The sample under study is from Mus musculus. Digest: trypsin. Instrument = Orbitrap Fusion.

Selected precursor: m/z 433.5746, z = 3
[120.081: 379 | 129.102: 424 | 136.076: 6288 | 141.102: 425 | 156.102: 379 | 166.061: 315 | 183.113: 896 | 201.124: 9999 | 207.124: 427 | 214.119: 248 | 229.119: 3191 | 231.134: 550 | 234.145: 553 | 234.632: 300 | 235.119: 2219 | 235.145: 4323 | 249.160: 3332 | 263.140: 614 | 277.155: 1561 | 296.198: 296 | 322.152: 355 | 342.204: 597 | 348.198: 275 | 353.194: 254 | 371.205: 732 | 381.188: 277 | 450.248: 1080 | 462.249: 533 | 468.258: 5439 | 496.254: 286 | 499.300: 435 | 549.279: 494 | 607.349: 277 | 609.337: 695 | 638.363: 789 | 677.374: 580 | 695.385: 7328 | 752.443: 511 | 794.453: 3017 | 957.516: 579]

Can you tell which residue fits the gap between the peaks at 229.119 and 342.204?
That is a gap of 113.085, so it matches leucine or isoleucine (L/I) (residue mass 113.084).

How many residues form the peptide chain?
12 residues long.

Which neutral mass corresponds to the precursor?
1297.702 Da, from (m/z − 1.00728) × 3.

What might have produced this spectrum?
DLIYVGGLPHSK
Match probability: 0.99

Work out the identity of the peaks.
129.102 y1-H2O
136.076 Y immonium
201.124 a2
207.124 PH-CO internal
214.119 VGG internal
229.119 b2
234.145 y2
234.632 y4^2+
235.119 PH internal
235.145 YV-CO internal
249.160 IY-CO internal
263.140 YV internal
277.155 IY internal
322.152 PHS internal
342.204 b3
348.198 y7^2+
353.194 y3-H2O
371.205 y3
450.248 y4-H2O
468.258 y4
638.363 y6
677.374 y7-H2O
695.385 y7
794.453 y8
957.516 y9

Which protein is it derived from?
Laminin subunit alpha-1 (Lama1, P19137), residues 2439 to 2450.